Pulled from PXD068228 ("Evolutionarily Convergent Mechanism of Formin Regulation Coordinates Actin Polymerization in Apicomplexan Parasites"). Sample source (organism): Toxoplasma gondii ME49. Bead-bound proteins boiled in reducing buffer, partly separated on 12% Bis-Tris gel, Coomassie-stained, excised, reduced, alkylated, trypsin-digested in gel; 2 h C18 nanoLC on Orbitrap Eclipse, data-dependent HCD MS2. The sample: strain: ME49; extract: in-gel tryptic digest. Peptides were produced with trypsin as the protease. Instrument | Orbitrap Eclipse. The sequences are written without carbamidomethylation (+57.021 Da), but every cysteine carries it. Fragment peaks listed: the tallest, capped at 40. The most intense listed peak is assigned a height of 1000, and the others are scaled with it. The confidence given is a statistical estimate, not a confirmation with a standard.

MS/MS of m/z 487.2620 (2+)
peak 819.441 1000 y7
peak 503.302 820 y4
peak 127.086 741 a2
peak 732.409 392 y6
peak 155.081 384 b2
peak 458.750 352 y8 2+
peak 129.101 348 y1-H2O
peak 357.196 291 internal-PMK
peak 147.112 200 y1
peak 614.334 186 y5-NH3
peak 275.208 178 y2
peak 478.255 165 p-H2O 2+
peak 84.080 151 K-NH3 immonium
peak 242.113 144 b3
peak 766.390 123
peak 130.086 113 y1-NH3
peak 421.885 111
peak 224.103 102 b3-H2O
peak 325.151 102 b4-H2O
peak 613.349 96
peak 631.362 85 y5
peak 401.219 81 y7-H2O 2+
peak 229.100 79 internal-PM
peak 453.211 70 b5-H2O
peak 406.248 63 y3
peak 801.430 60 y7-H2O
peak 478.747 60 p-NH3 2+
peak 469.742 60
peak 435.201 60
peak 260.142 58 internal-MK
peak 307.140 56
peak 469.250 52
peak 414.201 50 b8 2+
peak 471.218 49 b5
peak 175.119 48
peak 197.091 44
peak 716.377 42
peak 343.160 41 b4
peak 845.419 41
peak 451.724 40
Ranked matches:
1) GPSTQPMKK | 0.99
Modified residues: none | Formula: C41H72N12O13S | Mass error: +3.3 ppm | Matched intensity: 89% | Cleavages seen: 8 of 8 | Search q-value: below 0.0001 | Source protein: Histone H2A (TGME49_300200, A0A125YP81) | Position in protein: 144-152 | Protein's organism: Toxoplasma gondii